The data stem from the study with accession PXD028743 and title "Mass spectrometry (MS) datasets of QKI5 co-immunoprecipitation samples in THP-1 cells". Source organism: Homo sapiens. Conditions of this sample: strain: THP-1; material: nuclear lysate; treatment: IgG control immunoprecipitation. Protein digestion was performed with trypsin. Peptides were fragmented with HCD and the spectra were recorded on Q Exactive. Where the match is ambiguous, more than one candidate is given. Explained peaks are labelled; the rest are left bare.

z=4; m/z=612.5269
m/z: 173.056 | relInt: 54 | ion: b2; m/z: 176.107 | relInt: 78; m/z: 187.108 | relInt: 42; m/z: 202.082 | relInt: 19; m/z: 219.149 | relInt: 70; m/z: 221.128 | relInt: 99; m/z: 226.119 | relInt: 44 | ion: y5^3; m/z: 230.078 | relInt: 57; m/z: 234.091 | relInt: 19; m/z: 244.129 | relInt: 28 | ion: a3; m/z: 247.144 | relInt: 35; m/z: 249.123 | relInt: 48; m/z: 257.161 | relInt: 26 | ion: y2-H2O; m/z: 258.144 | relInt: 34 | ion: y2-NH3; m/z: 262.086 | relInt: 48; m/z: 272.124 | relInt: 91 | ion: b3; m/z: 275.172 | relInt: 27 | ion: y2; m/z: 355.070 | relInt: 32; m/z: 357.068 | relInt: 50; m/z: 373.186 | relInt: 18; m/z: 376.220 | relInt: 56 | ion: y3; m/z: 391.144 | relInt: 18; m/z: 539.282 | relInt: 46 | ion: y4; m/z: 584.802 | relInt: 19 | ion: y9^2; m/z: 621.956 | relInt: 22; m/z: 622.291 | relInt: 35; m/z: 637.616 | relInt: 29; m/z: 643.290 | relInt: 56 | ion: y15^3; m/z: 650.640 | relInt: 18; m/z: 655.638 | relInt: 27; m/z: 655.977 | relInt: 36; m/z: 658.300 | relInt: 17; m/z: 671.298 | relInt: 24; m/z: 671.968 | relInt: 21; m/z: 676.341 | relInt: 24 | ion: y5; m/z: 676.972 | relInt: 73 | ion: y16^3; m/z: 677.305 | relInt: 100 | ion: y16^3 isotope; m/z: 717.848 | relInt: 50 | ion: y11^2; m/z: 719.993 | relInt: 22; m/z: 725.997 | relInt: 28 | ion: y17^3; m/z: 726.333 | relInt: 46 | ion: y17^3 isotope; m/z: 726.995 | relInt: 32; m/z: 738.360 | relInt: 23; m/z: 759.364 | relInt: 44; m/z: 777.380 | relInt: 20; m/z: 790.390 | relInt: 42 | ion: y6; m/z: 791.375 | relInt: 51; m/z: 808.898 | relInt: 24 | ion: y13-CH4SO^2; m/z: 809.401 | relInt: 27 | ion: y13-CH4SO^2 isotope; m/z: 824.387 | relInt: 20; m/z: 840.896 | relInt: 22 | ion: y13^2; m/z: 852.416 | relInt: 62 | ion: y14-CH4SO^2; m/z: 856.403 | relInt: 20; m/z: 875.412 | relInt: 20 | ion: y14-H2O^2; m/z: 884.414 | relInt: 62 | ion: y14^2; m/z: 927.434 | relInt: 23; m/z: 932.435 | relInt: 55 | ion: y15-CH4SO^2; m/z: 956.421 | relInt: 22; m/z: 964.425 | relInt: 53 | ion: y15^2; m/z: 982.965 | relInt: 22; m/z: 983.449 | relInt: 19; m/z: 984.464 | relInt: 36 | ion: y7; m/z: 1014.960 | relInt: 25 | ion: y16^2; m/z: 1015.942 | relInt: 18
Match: GDVFTC(+57.02)SVM(+15.99)HEALH(+57.02)NHYTQK
Estimated confidence: likely